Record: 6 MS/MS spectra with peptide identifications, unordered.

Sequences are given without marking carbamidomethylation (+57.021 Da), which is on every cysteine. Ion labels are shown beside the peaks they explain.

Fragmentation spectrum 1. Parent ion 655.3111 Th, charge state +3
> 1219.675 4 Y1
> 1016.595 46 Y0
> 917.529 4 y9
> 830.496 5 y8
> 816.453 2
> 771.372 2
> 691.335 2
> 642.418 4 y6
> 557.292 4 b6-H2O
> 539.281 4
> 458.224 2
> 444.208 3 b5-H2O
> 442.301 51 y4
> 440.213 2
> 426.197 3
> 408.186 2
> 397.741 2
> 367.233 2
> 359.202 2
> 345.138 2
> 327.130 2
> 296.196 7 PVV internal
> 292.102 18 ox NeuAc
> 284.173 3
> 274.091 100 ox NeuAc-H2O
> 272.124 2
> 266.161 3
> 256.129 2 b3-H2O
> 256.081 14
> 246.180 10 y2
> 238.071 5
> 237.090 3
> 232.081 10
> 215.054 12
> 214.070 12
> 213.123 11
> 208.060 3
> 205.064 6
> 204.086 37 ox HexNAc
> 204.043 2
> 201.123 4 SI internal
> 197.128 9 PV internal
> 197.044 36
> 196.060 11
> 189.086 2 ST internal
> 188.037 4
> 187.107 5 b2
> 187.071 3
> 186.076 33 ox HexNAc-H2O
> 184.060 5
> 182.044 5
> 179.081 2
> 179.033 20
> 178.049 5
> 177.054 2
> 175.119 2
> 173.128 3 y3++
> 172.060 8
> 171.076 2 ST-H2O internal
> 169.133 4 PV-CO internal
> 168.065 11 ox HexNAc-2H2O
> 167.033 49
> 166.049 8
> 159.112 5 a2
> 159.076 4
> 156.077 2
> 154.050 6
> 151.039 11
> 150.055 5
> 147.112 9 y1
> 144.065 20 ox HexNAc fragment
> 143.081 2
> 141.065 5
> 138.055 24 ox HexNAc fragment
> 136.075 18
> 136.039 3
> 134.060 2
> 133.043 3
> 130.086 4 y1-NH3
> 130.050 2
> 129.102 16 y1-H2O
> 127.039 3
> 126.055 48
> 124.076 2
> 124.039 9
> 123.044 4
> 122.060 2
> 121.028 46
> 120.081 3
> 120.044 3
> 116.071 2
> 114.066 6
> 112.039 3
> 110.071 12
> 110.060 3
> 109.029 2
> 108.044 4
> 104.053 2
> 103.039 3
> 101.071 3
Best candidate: VSSTSIPVVK and O-linked sugar of composition HexNAc1Hex1NeuAc2 (+947.323 Da), position not fixed by the fragments
Match probability: 0.90

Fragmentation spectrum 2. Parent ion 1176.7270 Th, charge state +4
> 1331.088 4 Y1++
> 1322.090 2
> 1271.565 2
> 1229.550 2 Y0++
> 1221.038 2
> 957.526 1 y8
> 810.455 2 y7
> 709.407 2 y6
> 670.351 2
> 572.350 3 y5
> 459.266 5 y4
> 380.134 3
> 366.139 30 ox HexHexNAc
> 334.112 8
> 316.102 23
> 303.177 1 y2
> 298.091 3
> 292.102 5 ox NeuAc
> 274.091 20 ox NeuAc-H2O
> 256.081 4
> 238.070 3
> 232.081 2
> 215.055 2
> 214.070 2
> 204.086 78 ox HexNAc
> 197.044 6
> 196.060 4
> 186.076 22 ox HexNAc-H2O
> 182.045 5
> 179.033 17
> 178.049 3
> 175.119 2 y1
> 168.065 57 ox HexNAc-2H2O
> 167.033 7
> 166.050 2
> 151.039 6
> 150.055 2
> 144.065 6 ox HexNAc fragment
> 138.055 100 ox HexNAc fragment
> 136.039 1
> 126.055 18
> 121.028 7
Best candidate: EFQTTDDQCVYN(HexNAc5Hex4NeuAc2)FTHLGVQR
Match probability: 0.90
Calculated mass: 4702.9009 Da
Intensity explained: 72%
Source protein: Alpha-1-acid glycoprotein (Orm1, P02764)
Protein positions: 83-102
Organism: Rattus norvegicus
Residues whose order the peaks leave open: E1-N12, G17-V18

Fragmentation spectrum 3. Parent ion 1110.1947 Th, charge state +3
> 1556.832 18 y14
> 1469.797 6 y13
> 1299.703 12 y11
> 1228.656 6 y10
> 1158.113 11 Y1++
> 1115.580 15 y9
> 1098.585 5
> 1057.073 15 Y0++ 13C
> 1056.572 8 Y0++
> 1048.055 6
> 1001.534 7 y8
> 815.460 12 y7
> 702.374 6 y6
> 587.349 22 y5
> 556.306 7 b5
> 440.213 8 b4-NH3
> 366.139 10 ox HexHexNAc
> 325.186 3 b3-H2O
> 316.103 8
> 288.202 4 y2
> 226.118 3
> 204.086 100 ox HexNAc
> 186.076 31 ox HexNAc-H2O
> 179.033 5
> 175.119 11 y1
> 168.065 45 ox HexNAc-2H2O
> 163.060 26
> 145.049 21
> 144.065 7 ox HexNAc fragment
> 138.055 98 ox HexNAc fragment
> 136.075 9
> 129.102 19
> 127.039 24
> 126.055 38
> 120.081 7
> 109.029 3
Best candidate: VDKN(HexNAc2Hex5)VSGLAINWIDGEILR
Match probability: 0.90
Calculated mass: 3327.5604 Da
Intensity explained: 73%
Source protein: Pro-epidermal growth factor (Egf, P07522)
Protein positions: 115-133
Organism: Rattus norvegicus
Residues whose order the peaks leave open: V1-V5, G7-L8, G15-I17

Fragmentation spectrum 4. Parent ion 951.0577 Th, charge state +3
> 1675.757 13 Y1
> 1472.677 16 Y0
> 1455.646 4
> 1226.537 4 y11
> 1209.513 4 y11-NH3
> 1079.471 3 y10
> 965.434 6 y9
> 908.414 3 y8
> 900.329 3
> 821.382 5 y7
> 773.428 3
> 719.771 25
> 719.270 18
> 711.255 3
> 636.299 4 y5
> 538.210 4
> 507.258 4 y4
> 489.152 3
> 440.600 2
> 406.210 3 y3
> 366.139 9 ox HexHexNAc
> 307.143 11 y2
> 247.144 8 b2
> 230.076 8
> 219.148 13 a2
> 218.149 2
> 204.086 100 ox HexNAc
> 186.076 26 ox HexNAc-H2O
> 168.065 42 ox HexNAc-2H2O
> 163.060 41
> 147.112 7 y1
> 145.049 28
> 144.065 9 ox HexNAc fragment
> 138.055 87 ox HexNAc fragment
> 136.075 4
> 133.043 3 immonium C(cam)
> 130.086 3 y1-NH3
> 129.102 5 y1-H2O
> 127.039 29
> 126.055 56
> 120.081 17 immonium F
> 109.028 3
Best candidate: VFFN(HexNAc2Hex6)GSGQETVCK
Match probability: 0.90
Calculated mass: 2850.1523 Da
Intensity explained: 63%
Source protein: Pro-epidermal growth factor (Egf, P07522)
Protein positions: 102-114
Organism: Rattus norvegicus
Residues whose order the peaks leave open: V1-F2, G7-Q8

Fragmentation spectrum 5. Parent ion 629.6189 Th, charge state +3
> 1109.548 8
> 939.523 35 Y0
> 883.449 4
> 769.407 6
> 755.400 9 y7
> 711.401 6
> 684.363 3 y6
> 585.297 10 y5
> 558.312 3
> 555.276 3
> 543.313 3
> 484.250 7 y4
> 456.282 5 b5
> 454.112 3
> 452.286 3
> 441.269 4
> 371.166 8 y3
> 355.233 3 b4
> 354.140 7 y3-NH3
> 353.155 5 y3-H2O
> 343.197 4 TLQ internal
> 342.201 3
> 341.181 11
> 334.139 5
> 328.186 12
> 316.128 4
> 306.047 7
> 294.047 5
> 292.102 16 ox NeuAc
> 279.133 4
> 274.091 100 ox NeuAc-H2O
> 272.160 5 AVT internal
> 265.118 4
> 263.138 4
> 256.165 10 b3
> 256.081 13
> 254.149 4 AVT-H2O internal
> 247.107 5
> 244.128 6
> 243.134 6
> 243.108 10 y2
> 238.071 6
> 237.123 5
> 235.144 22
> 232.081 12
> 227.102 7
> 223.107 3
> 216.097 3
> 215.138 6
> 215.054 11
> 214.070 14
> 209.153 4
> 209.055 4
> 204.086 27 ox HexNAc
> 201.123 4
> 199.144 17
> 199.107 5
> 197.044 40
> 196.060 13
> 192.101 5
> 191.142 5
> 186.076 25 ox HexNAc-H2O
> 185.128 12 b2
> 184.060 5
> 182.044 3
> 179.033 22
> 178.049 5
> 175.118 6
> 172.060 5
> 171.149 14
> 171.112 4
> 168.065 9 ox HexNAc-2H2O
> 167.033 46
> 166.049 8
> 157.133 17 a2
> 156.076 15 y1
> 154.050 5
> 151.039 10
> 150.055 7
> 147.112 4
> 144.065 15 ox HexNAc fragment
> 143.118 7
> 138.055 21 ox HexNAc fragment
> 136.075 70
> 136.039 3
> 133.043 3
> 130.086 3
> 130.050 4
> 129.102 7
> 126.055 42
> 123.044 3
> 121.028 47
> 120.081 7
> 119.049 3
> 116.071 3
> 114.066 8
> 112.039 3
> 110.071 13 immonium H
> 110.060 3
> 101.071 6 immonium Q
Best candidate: AIAVTLQSH with O-linked sugar of composition HexNAc1Hex1NeuAc2 (+947.323 Da); the site is not settled
Match probability: 0.90

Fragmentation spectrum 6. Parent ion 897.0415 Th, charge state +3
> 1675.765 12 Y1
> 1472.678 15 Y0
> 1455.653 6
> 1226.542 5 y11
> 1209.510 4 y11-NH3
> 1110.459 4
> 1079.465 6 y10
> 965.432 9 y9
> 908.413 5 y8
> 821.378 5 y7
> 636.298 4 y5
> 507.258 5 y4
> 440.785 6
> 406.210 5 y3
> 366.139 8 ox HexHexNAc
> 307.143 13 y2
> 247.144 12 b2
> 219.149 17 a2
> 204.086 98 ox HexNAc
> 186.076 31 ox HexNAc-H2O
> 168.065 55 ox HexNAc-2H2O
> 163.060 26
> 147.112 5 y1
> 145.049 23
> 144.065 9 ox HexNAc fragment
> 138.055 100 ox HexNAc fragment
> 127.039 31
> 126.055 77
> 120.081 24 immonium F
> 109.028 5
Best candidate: VFFN(HexNAc2Hex5)GSGQETVCK
Match probability: 0.90
Calculated mass: 2688.0994 Da
Intensity explained: 71%
Source protein: Pro-epidermal growth factor (Egf, P07522)
Protein positions: 102-114
Organism: Rattus norvegicus
Residues whose order the peaks leave open: V1-F2, G7-Q8

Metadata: Material from Rattus norvegicus was analysed. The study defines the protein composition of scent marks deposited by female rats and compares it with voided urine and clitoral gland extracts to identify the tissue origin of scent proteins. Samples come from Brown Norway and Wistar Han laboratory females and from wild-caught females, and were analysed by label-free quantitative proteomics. Digestion enzyme: trypsin.